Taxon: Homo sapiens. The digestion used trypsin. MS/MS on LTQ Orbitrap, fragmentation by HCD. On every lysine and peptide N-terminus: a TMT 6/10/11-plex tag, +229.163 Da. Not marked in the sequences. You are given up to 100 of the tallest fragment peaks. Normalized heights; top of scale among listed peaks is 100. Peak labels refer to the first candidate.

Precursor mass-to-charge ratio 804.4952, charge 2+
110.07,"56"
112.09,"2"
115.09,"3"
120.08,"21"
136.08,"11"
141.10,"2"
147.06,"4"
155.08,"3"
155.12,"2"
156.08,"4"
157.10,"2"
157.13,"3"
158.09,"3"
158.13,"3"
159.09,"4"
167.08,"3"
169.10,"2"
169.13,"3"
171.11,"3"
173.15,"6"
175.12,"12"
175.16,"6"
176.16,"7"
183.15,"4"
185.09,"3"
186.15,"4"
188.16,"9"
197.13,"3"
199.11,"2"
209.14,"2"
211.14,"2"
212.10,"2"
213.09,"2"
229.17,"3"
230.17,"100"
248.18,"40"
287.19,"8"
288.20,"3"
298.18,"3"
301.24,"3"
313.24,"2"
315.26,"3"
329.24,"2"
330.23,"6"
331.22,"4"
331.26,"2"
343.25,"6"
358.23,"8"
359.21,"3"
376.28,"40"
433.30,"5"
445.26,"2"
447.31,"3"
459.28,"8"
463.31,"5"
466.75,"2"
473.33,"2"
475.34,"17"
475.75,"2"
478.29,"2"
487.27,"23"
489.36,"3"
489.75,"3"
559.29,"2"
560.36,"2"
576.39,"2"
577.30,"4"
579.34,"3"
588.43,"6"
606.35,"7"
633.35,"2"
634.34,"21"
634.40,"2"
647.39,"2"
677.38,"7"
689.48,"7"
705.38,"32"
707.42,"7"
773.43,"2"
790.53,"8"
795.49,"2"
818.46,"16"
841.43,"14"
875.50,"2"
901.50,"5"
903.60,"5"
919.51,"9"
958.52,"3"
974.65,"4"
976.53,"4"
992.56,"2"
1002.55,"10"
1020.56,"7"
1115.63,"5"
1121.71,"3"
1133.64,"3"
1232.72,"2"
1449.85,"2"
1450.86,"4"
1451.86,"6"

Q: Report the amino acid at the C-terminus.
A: Lysine (K).

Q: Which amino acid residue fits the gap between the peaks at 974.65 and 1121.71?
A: The gap comes to 147.06. The residue that fits is phenylalanine (F), residue mass 147.07.

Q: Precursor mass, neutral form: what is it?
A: 1606.976 Da, which is the difference m/z − 1.00728 multiplied by 2.

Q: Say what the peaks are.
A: 120.08 [immonium F], 230.17 [intact tag], 287.19 [b1], 330.23 [a2], 358.23 [b2], 376.28 [y1], 459.28 [a3], 475.34 [y2], 487.27 [b3], 588.43 [y3], 606.35 [a4], 634.34 [b4], 689.48 [y4], 705.38 [b5], 795.49 [precursor-H2O++], 818.46 [b6], 901.50 [b7-H2O], 903.60 [y6], 919.51 [b7], 974.65 [y7], 992.56 [a8], 1002.55 [b8-H2O], 1020.56 [b8], 1115.63 [b9-H2O], 1121.71 [y8], 1133.64 [b9], 1232.72 [b10]

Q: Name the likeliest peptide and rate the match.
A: GAEFALTTIVK [99%]

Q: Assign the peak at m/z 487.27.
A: The ion observed at m/z 487.27 is b3. It represents the first 3 residues (GAE), charge 1+.

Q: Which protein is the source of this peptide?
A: TATA-binding protein-associated factor 172 (BTAF1, O14981), residues 1026 to 1036.

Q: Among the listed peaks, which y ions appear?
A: y1, y2, y3, y4, y6, y7 and y8.